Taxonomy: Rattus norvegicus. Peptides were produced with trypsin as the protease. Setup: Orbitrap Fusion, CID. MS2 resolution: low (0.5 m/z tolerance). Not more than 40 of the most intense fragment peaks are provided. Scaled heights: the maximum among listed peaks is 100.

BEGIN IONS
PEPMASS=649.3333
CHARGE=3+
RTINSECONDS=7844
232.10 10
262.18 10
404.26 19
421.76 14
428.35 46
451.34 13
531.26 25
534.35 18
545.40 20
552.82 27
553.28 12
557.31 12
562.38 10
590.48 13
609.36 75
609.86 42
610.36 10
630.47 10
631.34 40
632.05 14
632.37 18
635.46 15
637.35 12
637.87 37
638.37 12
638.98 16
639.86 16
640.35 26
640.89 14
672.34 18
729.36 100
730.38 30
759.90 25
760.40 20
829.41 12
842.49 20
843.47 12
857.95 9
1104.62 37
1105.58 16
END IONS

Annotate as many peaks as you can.
mz,ion
232.10,y2
428.35,y4
557.31,y5
672.34,y6
729.36,y7
842.49,y8
421.76,y8++
404.26,b1
829.41,b4
1104.62,b6
552.82,b6++
609.36,b7++
637.87,b8++
759.90,b10++
857.95,b12++
730.38,y7 isotope
843.47,y8 isotope
1105.58,b6 isotope

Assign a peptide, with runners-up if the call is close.
[+304.2054]-VYFDFQIGDEPVGR (confident, 99%)

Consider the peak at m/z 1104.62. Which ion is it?
For m/z 1104.62, the assignment is b6: the first 6 residues (VYFDFQ), charge 1+.

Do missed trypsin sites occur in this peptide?
No, none.

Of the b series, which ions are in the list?
b1, b4, b6, b7, b8, b10 and b12.

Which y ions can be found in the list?
y2, y4, y5, y6, y7 and y8.